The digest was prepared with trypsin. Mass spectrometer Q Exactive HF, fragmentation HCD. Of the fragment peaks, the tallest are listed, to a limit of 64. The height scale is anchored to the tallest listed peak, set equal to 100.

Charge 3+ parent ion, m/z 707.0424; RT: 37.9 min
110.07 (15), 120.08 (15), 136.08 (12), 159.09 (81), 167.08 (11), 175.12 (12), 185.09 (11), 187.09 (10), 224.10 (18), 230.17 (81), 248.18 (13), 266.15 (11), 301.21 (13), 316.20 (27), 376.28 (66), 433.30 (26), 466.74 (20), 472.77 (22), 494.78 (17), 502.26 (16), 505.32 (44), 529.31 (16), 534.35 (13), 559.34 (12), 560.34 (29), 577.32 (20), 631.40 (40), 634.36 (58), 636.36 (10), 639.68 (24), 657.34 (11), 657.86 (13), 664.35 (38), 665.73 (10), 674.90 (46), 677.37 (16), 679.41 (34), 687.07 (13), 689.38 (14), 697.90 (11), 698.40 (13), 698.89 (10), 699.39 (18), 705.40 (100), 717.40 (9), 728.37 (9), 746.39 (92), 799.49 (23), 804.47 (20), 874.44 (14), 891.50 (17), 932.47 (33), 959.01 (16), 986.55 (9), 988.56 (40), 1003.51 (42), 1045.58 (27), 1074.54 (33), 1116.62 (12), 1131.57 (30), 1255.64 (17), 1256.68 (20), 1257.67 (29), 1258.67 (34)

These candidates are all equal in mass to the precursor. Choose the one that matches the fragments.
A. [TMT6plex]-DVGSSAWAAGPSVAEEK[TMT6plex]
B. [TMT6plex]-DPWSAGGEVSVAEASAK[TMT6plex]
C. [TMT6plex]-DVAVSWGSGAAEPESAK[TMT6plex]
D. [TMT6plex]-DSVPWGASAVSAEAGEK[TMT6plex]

Answer A: [TMT6plex]-DVGSSAWAAGPSVAEEK[TMT6plex]. b and y ions matched in the spectrum: 15 for A, 3 for B, 2 for C and 3 for D.

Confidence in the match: 99%
Identified fragments:
y1: 376.28
y2: 505.32
y3: 634.36
y4: 705.40
y5: 804.47
y6: 891.50
y7: 988.56
y7++: 494.78
y8: 1045.58
y9: 1116.62
b6: 746.39
b7: 932.47
b8: 1003.51
b9: 1074.54
b10: 1131.57
b5-H2O: 657.34
b6-H2O: 728.37
internal PS-H2O: 167.08
internal PS: 185.09
Imm-W: 159.09
tag ion: 230.17